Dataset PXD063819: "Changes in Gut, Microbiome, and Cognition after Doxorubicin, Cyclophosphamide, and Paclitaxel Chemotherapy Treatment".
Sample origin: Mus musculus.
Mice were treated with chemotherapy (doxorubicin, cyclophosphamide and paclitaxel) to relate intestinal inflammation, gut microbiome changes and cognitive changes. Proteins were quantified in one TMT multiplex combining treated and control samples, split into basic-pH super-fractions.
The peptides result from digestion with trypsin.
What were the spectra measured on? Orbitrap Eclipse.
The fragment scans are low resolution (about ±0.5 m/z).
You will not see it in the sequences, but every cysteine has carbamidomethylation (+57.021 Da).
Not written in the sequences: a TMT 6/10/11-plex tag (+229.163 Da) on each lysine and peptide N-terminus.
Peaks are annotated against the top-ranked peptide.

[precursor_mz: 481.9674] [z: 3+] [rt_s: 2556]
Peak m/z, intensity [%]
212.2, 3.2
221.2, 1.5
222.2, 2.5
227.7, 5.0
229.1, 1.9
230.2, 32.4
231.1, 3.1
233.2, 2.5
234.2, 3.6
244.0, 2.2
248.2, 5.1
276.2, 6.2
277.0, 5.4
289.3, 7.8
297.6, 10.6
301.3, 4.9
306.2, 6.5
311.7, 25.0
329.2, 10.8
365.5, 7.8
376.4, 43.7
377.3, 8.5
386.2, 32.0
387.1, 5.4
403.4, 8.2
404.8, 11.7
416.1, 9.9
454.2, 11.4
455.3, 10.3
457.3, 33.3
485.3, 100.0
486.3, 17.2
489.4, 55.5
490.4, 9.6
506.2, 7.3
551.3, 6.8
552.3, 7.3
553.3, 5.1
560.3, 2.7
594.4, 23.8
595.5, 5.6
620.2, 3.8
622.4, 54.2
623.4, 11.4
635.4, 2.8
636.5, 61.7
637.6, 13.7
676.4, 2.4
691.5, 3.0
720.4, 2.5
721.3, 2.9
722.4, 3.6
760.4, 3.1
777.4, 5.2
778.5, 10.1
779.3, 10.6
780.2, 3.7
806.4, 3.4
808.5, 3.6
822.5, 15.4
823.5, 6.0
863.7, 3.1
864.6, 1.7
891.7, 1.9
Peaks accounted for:
301.3,a1
311.7,b4(2+)
329.2,b1
376.4,y1
377.3,y1 13C
386.2,b2
387.1,b2 13C
404.8,b5(2+)
457.3,a3
485.3,b3
486.3,b3 13C
489.4,y2
490.4,y2 13C
622.4,b4
623.4,b4 13C
636.5,y3
637.6,y3 13C
808.5,b5
822.5,y4
823.5,y4 13C
Ranking:
1. VGVHWFLK (very high)
PTMs: only the fixed ones
Elemental formula: C66[13C]8H112N14[15N]2O13
Share of listed intensity explained: 66%
Backbone bonds with an ion: 7 of 7
Species: Mus musculus
Order not shown by the fragments: none